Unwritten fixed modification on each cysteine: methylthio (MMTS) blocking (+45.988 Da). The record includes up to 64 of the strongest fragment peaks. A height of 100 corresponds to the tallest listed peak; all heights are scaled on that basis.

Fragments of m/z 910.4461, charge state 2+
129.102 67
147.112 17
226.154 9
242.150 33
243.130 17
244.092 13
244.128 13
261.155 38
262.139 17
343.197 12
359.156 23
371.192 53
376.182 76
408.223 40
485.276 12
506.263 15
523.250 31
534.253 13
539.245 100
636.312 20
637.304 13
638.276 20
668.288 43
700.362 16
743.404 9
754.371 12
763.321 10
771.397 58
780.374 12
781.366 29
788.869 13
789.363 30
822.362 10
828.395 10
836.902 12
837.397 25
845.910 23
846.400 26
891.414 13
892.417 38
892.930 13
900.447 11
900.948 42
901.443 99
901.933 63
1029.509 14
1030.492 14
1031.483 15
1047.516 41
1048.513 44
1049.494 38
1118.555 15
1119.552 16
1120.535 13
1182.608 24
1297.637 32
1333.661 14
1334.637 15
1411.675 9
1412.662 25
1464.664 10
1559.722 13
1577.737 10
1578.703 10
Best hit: KLNESQAPKADN(deam)N(deam)FNK (0.99)
Calculated monoisotopic mass: 1818.8748 Da
Precursor neutral mass: 1818.878 Da
Residues the ladder does not order: S5-Q6, P8-D11
Fragment assignments: 147.112 -> y1, 261.155 -> y2, 408.223 -> y3, 523.250 -> y4, 638.276 -> y5, 1049.494 -> y9, 1120.535 -> y10, 1464.664 -> y13, 1578.703 -> y14, 846.400 -> y15^2, 485.276 -> b4, 700.362 -> b6, 771.397 -> b7, 1182.608 -> b11, 1297.637 -> b12, 1412.662 -> b13, 1559.722 -> b14, 780.374 -> b14^2, 837.397 -> b15^2, 129.102 -> y1-18, 244.128 -> y2-17, 1031.483 -> y9-18, 754.371 -> b7-17, 828.395 -> b15-18^2, 743.404 -> a7, 901.443 -> precursor-18^2, 901.933 -> precursor-17^2, 226.154 -> internal PK, 244.092 -> internal NE

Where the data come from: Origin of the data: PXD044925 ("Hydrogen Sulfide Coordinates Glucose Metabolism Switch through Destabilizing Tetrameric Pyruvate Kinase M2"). Sample: Homo sapiens. Sample details: strain: MDA-MB-231; material: cell lysate; treatment: sodium hydrosulfide (NaHS); dose: 100 nM for 30 min; extract: anti-PKM2 immunoprecipitation. The protease used was trypsin. The fragmentation method was HCD.